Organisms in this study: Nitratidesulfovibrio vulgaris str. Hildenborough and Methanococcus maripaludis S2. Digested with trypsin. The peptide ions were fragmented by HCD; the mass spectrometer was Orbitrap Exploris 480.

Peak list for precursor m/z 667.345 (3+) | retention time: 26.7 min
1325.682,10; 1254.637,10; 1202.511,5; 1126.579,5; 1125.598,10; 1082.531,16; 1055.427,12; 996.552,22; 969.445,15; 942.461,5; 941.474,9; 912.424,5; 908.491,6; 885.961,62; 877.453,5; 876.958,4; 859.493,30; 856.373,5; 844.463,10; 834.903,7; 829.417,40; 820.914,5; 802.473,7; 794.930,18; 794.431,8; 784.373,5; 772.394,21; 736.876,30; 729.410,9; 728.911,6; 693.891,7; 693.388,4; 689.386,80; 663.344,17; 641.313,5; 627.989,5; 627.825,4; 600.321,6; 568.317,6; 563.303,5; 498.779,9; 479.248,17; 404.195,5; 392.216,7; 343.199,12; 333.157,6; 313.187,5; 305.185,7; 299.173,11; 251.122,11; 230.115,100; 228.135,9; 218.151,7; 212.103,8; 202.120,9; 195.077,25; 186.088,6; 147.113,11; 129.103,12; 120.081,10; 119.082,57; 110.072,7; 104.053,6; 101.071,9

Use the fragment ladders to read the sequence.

Precursor m/z 667.345, charge 3+, neutral mass 1999.013 Da.

The y ladder begins at 19.018 (water plus a proton) and is read from the C-terminus:
y1 147.113: +128.095 = K
y2 218.151: +71.038 = A
y3 305.185: +87.034 = S
y4 392.216: +87.031 = S
y5 479.248: +87.032 = S
y7 689.386: +210.138 = a gap (could be L/I + P, in either order)
y8 802.473: +113.087 = L/I
y9 859.493: +57.020 = G
y10 996.552: +137.059 = H
y11 1125.598: +129.046 = E
y12 1254.637: +129.039 = E
y13 1325.682: +71.045 = A
Step from the final y ion to the whole peptide (MH+): 674.34 = an open gap

b ions read from the N-terminal end; the starting point is a proton (1.007):
b2 230.115: +229.108 = a gap (could be Q + T, in either order)
b3 343.199: +113.084 = L/I

Between the cleavages of b 343.199 and y 1325.682, by the precursor mass: 332.15 = an open gap

Partial sequence: [229.108 Da]L[332.15 Da]AEEHGL[210.138 Da]SSSAK. Mass does not tell L from I, so L stands for either.

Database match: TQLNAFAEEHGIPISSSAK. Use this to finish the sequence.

229.108 Da is TQ, whose residues add up to 229.106.
332.15 Da is NAF, whose residues add up to 332.148.
210.138 Da is PI, whose residues add up to 210.137.
The whole peptide comes to 1999.001 Da, against 1999.013 measured.

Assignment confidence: confident
What each peak is: y1 +K at 147.113, y2 +A at 218.151, y3 +S at 305.185, y4 +S at 392.216, y5 +S at 479.248, y7 +PI at 689.386, y8 +I at 802.473, y9 +G at 859.493, y10 +H at 996.552, y10^2 at 498.779, y11 +E at 1125.598, y11^2 at 563.303, y12 +E at 1254.637, y12^2 at 627.825, y13 +A at 1325.682, y13^2 at 663.344, y14^2 +F at 736.876, y15^2 +A at 772.394, y16^2 +N at 829.417, y17^2 +L at 885.961, b2 +TQ at 230.115, b3 +L at 343.199, y1-H2O at 129.103, y17-H2O^2 at 876.958, y17-NH3^2 at 877.453, y18-NH3^2 at 941.474, b2-H2O at 212.103, a2 at 202.120, NA internal at 186.088, LN internal at 228.135, LNA internal at 299.173, NAF internal at 333.157, NAFA internal at 404.195, Imm-Q at 101.071, Imm-H at 110.072, Imm-F at 120.081